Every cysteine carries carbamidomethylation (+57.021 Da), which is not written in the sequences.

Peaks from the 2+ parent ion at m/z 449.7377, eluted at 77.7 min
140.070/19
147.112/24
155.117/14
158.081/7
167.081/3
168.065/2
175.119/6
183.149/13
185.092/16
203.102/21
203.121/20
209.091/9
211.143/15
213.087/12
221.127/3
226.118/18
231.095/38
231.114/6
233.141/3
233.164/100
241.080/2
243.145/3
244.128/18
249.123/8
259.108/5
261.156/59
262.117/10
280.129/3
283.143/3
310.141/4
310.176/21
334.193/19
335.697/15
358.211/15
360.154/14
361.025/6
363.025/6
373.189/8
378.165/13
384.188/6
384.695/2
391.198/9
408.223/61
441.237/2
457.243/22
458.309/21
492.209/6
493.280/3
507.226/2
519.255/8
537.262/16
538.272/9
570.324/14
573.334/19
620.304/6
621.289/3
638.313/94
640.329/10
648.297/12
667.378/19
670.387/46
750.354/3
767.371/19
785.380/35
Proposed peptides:
1. LFTEFNK	very high
Modifications: none | Molecular formula: C43H63N9O12 | Calculated mass: 897.4596 Da | Error: +1.4 ppm | Explained intensity: 58% | Bonds covered: 6 of 6 | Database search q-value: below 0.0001 | Protein: DUF481 domain-containing protein (B9G79_17480, A0A1Z3NCQ4) | Protein's organism: Bdellovibrio bacteriovorus | Measured neutral mass: 897.461 Da | Order not fixed by the main ion series: none
Peak annotations: 147.11 y(1) | 203.10 internal TE-CO | 213.09 internal TE-H2O | 221.13 internal FT-CO | 231.10 internal TE | 231.11 internal FT-H2O | 233.16 a(2) | 243.15 b(2)-H2O | 244.13 y(2)-NH3 | 249.12 internal FT | 261.16 b(2) | 262.12 internal FN | 360.15 internal FTE-H2O | 378.17 internal FTE | 384.19 y(6)-H2O²⁺ | 391.20 y(3)-NH3 | 408.22 y(3) | 492.21 internal TEFN | 519.26 y(4)-H2O | 537.26 y(4) | 620.30 b(5)-H2O | 621.29 y(5)-NH3 | 638.31 b(5) | 767.37 y(6)-H2O | 785.38 y(6)

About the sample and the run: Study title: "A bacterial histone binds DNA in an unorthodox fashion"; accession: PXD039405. Digestion protease: trypsin. The fragments were produced by HCD.